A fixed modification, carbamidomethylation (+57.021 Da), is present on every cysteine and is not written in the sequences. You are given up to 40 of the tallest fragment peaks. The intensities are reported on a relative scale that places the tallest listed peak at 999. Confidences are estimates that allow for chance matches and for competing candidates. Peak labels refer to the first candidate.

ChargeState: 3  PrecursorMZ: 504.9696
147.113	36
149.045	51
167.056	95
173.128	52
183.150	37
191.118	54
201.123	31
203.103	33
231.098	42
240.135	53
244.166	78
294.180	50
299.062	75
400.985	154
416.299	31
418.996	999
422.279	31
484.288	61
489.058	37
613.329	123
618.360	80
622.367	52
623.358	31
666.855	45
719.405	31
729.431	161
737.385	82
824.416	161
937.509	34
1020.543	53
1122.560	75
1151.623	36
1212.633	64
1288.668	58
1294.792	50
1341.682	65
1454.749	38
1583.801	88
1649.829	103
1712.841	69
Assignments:
m/z 147.113: y1 +K
m/z 244.166: y2 +P
m/z 729.431: y7
m/z 1294.792: y12
m/z 191.118: a2
Proposed sequence: AFPLNKIPAFIGPK
Probability correct: 90%
Other contenders: none in contention
Mods: none | Precursor error: +0.4 ppm | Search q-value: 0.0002 | Protein's organism: Candida albicans | Precursor neutral mass: 1511.887 Da | Residues the ladder does not order: A1-F2, P3-I7, P8-G12
Likely also present: LSTEEIEKM[Oxidation]ISDAEKFK, 4+, precursor 504.26. Ions: b2 201.123, y2 294.180, y3 422.279, y6 737.385, y7 824.416, y10 1212.633, y12 1454.749, y13 1583.801, y14 1712.841

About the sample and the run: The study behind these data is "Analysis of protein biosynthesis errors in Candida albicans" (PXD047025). The sample is from Candida albicans. Enzyme used for proteolysis: trypsin. Source instrument: Q Exactive.